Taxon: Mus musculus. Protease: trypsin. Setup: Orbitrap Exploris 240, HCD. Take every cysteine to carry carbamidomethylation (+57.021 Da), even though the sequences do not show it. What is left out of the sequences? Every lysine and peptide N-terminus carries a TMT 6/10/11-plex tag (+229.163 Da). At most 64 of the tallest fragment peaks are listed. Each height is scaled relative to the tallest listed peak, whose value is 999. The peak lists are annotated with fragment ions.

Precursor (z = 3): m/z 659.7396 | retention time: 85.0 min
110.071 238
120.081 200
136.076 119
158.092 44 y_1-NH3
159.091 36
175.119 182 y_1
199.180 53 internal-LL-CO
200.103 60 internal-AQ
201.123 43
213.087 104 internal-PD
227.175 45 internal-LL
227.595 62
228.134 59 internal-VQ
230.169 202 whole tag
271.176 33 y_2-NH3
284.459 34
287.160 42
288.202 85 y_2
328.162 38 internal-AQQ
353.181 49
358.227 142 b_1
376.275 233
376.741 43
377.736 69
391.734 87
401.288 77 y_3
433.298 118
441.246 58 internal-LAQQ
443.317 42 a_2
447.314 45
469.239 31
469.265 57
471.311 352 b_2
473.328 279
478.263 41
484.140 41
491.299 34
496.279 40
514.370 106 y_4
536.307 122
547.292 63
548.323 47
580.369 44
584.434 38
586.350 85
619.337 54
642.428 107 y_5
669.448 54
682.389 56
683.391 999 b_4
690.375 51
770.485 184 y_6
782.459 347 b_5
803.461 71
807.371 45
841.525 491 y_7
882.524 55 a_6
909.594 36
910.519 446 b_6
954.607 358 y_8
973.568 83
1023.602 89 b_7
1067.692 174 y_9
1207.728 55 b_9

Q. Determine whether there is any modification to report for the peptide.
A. No, there is none to report.

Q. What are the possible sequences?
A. QLPDVQLLAQQLLLR
Probability: 99%
Lower-ranked matches: none in contention

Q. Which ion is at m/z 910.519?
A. m/z: 910.519 | Ion: b_6 | Description: the first 6 residues (QLPDVQ), charge 1+

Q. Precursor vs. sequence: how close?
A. m/z (calc) = 659.7401; error = -0.8 ppm.

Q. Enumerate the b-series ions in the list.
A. b1, b2, b4, b5, b6, b7 and b9.